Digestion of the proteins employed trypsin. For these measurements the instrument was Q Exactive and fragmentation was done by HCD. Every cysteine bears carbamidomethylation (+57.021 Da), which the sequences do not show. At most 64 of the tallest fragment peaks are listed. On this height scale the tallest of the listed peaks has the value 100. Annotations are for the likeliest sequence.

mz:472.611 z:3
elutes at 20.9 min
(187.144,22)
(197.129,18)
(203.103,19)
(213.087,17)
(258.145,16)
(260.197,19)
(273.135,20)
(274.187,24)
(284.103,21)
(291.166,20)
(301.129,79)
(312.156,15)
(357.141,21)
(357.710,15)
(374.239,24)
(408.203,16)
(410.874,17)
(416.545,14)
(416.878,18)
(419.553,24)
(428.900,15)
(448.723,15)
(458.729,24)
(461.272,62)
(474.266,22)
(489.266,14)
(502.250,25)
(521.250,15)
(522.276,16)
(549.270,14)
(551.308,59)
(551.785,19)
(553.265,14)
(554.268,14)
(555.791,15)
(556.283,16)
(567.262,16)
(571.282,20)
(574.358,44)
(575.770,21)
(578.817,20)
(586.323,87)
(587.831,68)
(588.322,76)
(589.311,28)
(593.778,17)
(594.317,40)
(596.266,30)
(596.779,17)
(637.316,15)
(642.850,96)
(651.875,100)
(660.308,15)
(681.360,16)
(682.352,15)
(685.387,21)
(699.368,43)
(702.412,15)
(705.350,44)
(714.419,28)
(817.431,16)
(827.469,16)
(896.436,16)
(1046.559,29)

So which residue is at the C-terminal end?
Lysine (K).

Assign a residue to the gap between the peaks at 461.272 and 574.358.
The gap is 113.086, which matches leucine or isoleucine (L/I), residue mass 113.084.

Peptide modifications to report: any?
No.

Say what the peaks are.
ion	m/z
y2	260.197
b6^2	357.710
y3	374.239
y4	461.272
y5	574.358
b10^2	578.817
y10^2	587.831
y11^2	651.875
y6-17	685.387
y6	702.412
b6	714.419
y7	817.431
y9	1046.559

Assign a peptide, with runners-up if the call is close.
IKKTQDQISNIK
Est. probability: 0.99
Also possible: none in contention

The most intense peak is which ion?
m/z 651.875 is y11^2: the last 11 residues (KKTQDQISNIK), charge 2+.

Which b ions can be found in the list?
b6 and b10.

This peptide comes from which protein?
LIM and SH3 domain protein 1 (LASP1, Q14847), residues 110 to 121.